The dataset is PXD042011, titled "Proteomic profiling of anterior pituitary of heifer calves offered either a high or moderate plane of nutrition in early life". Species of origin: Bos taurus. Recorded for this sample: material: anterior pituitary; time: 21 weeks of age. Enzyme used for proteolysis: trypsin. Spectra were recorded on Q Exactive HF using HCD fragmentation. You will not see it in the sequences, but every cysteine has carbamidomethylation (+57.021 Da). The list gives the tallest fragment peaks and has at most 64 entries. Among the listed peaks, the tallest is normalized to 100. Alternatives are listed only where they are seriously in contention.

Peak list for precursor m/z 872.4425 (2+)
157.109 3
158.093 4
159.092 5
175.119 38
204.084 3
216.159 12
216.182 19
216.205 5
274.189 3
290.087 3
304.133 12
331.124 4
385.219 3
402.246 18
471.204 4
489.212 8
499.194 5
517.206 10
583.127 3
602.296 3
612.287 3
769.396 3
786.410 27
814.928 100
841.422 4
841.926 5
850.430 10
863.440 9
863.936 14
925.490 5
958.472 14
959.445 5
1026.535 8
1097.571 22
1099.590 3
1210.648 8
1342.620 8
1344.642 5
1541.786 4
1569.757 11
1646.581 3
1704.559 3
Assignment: DGTGWIATRPASEQVR
Confidence: 90%
Close rivals: nothing close
PTMs: none
Chemical formula: C74H118N24O25
Calculated mass: 1742.8700 Da
Mass error: +0.3 ppm
Bonds covered: 7 of 15
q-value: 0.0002
Source protein: Immunoglobulin superfamily member 1 (IGSF1, A0AAA9SNC4)
Order taken from the database: G2-G4, I6-R9, P10-E13
Matched peaks:
- 175.119: y1
- 274.189: y2
- 402.246: y3
- 786.410: y7
- 814.928: y15++
- 331.124: b4
- 517.206: b5
- 958.472: b9
- 1569.757: b15
- 157.109: y1-H2O
- 158.093: y1-NH3
- 385.219: y3-NH3
- 925.490: y8-NH3
- 1026.535: y9-NH3
- 1097.571: y10-NH3
- 1210.648: y11-NH3
- 499.194: b5-H2O
- 489.212: a5
- 863.440: precursor-H2O++
- 863.936: precursor-NH3++
- 159.092: imm(W)